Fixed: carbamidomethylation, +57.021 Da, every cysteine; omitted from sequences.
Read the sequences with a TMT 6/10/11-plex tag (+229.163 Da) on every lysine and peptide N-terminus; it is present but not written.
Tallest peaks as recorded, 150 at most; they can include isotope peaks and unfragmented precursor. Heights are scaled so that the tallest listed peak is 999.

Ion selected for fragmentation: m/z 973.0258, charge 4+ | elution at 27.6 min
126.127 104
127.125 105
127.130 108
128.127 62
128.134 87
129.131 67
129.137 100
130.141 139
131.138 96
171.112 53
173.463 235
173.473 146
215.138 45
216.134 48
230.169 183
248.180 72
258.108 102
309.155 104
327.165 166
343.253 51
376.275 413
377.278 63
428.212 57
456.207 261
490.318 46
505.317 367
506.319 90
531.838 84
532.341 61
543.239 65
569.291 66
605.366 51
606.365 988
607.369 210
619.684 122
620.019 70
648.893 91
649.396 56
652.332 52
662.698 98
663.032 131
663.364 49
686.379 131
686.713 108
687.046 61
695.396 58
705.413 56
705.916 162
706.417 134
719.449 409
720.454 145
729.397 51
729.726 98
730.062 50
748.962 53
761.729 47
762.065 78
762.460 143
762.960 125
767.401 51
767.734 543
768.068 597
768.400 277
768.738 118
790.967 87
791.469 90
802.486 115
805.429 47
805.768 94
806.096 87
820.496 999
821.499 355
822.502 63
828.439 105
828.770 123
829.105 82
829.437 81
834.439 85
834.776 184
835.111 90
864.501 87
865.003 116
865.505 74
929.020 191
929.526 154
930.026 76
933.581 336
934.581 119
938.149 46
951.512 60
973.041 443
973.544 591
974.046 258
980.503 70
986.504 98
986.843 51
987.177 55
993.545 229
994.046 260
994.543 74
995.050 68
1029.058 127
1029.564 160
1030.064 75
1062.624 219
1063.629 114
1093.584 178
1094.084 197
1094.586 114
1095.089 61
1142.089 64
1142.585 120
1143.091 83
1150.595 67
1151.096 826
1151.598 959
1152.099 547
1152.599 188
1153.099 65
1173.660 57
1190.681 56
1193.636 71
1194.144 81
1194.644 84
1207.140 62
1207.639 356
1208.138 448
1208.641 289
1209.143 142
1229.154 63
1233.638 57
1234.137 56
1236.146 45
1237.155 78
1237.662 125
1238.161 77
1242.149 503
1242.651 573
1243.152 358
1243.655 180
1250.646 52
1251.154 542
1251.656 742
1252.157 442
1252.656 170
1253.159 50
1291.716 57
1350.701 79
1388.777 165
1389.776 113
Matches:
* LFTNKPHNLGFEEAEDLSPTQEITLTEK 0.99
Mods: only the fixed ones
Molecular formula: C166[13C]12H281N38[15N]3O55
Error: -0.6 ppm
Explained intensity: 84%
Source protein: Putative thioredoxin protein (CTHT_0073130, G0SHR8)
Position in protein: 240-267
Observed mass: 3888.074 Da
Order not fixed by the main ion series: T3-N4, P6-H7
Fragment ions: 126.127 (reporter) | 127.125 (reporter) | 127.130 (reporter) | 128.127 (reporter) | 128.134 (reporter) | 129.131 (reporter) | 129.137 (reporter) | 130.141 (reporter) | 131.138 (reporter) | 171.112 (internal-LG) | 215.138 (internal-IT) | 230.169 (cleaved tag) | 258.108 (internal-QE) | 309.155 (internal-PTQ-H2O) | 327.165 (internal-PTQ) | 343.253 (b1) | 376.275 (y1) | 377.278 (y1 13C) | 456.207 (internal-PTQE) | 490.318 (b2) | 505.317 (y2) | 506.319 (y2 13C) | 531.838 (b5²⁺) | 532.341 (b5²⁺ 13C) | 569.291 (internal-PTQEI) | 606.365 (y3) | 607.369 (y3 13C) | 619.684 (b12³⁺) | 620.019 (b12³⁺ 13C) | 648.893 (b7²⁺) | 649.396 (b7²⁺ 13C) | 662.698 (b13³⁺) | 663.032 (b13³⁺ 13C) | 663.364 (b13³⁺ 13C2) | 686.379 (b14³⁺) | 686.713 (b14³⁺ 13C) | 687.046 (b14³⁺ 13C2) | 705.413 (b4) | 705.916 (b8²⁺) | 706.417 (internal-NKPH) | 719.449 (y4) | 720.454 (y4 13C) | 729.397 (b15³⁺) | 729.726 (b15³⁺ 13C) | 730.062 (b15³⁺ 13C2) | 762.460 (b9²⁺) | 762.960 (b9²⁺ 13C) | 767.734 (b16³⁺) | 768.068 (b16³⁺ 13C) | 768.400 (b16³⁺ 13C2) | 768.738 (b16³⁺ 13C3) | 790.967 (b10²⁺) | 791.469 (b10²⁺ 13C) | 802.486 (y5-H2O) | 805.429 (b17³⁺) | 805.768 (b17³⁺ 13C) | 806.096 (b17³⁺ 13C2) | 820.496 (y5) | 821.499 (y5 13C) | 822.502 (y5 13C2) | 834.439 (b18³⁺) | 834.776 (b18³⁺ 13C) | 835.111 (b18³⁺ 13C2) | 864.501 (b11²⁺) | 865.003 (b11²⁺ 13C) | 865.505 (b11²⁺ 13C2) | 929.020 (b12²⁺) | 929.526 (b12²⁺ 13C) | 930.026 (b12²⁺ 13C2) | 933.581 (y6) | 934.581 (y6 13C) | 993.545 (b13²⁺) | 994.046 (b13²⁺ 13C) | 994.543 (b13²⁺ 13C2) | 995.050 (b13²⁺ 13C3) | 1029.058 (b14²⁺) | 1029.564 (b14²⁺ 13C) | 1030.064 (b14²⁺ 13C2) | 1062.624 (y7) | 1063.629 (y7 13C) | 1093.584 (b15²⁺) | 1094.084 (b15²⁺ 13C) | 1094.586 (b15²⁺ 13C2) | 1095.089 (b15²⁺ 13C3) | 1142.089 (b16-H2O²⁺) | 1142.585 (b16-NH3²⁺) | 1143.091 (b16-NH3²⁺ 13C) | 1151.096 (b16²⁺) | 1151.598 (b16²⁺ 13C) | 1152.099 (b16²⁺ 13C2) | 1152.599 (b16²⁺ 13C3) | 1173.660 (y8-NH3) | 1190.681 (y8) | 1207.639 (b17²⁺) | 1208.138 (b17²⁺ 13C) | 1208.641 (b17²⁺ 13C2) | 1209.143 (b17²⁺ 13C3) | 1242.149 (b18-H2O²⁺) | 1242.651 (b18-H2O²⁺ 13C) | 1243.152 (b18-H2O²⁺ 13C2) | 1243.655 (b18-H2O²⁺ 13C3) | 1251.154 (b18²⁺) | 1251.656 (b18²⁺ 13C) | 1252.157 (b18²⁺ 13C2) | 1252.656 (b18²⁺ 13C3) | 1291.716 (y9) | 1388.777 (y10) | 1389.776 (y10 13C)

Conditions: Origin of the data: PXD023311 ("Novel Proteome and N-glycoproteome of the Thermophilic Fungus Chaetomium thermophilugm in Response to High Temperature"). Sample organism: Thermochaetoides thermophila. Recorded for this sample: strain: CGMCC 3.17990; material: mycelium; medium: CCM medium; time: 3 days growth; temperature: 30, 50 and 55 °C mixed in one TMT set; fraction: 18. Proteolysis was carried out with trypsin. The spectra come from Q Exactive Plus, and fragmentation was by HCD.